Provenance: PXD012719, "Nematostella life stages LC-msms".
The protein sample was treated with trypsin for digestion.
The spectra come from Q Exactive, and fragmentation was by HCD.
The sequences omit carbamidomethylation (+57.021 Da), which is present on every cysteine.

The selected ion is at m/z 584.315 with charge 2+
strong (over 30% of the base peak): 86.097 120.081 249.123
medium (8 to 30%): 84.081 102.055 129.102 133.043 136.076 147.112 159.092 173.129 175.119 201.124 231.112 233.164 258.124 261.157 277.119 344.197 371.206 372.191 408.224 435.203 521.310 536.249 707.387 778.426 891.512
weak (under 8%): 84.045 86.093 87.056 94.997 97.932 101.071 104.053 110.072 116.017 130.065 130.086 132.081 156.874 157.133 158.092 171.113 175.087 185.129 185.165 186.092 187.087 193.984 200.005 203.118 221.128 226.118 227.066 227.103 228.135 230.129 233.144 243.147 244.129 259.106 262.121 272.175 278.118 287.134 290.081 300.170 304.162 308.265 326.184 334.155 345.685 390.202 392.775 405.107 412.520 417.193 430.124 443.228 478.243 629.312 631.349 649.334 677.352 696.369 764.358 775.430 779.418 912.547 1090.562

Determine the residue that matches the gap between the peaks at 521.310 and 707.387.
The separation is 186.077, consistent with tryptophan (W) at residue mass 186.079.

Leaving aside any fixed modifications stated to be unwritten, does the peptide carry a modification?
No modifications to list.

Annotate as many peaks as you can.
147.11 -> y1 +K; 261.16 -> y2 +N; 408.22 -> y3 +F; 521.31 -> y4 +L; 707.39 -> y5 +W; 778.43 -> y6 +A; 891.51 -> y7 +L; 277.12 -> b2 +EF; 390.20 -> b3 +L; 129.10 -> y1-H2O; 130.09 -> y1-NH3; 243.15 -> y2-H2O; 244.13 -> y2-NH3; 345.69 -> y5-NH3++; 259.11 -> b2-H2O; 372.19 -> b3-H2O; 443.23 -> b4-H2O; 629.31 -> b5-H2O; 102.06 -> a1; 249.12 -> a2; 157.13 -> internal LA-CO; 185.13 -> internal LA; 230.13 -> internal AW-CO; 258.12 -> internal AW; 262.12 -> internal FN; 272.18 -> internal WL-CO; 300.17 -> internal WL; 371.21 -> internal LAW; 84.05 -> immonium E-H2O; 84.08 -> immonium K-NH3; 86.10 -> immonium L/I; 87.06 -> immonium N; 120.08 -> immonium F; 159.09 -> immonium W

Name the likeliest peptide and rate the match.
- EFLAWLFNK (prob. 99%)